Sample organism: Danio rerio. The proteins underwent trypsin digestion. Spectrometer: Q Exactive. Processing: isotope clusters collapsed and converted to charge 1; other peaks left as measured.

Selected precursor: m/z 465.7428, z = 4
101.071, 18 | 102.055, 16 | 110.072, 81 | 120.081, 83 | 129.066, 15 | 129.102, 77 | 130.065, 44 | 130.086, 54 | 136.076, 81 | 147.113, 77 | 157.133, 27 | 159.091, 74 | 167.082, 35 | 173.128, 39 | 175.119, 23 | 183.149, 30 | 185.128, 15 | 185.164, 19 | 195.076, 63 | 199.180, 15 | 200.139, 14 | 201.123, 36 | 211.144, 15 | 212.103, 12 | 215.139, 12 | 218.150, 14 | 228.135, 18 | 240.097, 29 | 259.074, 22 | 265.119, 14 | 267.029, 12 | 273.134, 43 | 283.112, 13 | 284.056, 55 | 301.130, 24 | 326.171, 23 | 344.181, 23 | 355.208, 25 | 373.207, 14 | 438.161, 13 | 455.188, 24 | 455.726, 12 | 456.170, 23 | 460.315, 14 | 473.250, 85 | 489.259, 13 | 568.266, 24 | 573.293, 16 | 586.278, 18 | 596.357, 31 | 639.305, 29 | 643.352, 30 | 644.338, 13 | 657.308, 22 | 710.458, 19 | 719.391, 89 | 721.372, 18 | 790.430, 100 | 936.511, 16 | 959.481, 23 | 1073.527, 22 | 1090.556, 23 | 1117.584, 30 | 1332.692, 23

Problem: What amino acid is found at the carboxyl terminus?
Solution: K (lysine).

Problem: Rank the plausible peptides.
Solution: QQTDIAINWAGGLHHAK
P(correct): 99%
Also possible: none close

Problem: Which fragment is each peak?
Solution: 147.113 [y(1)] | 218.150 [y(2)] | 355.208 [y(3)] | 719.391 [y(7)] | 790.430 [y(8)] | 326.171 [y(9)^3] | 1090.556 [y(10)] | 586.278 [b(5)] | 657.308 [b(6)] | 129.102 [y(1)-H2O] | 130.086 [y(1)-NH3] | 200.139 [y(2)-H2O] | 201.123 [y(2)-NH3] | 959.481 [y(9)-NH3] | 1073.527 [y(10)-NH3] | 240.097 [b(2)-NH3] | 455.188 [b(4)-H2O] | 456.170 [b(4)-NH3] | 568.266 [b(5)-H2O] | 639.305 [b(6)-H2O] | 101.071 [a(1)] | 129.066 [AG internal] | 157.133 [IA-CO internal] | 185.128 [IA internal] | 228.135 [IN internal] | 273.134 [NW-CO internal] | 301.130 [NW internal] | 110.072 [imm. H] | 159.091 [imm. W]

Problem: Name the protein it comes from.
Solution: Histone deacetylase 1 (hdac1, A0A2R8QIW0), residues 128 to 144.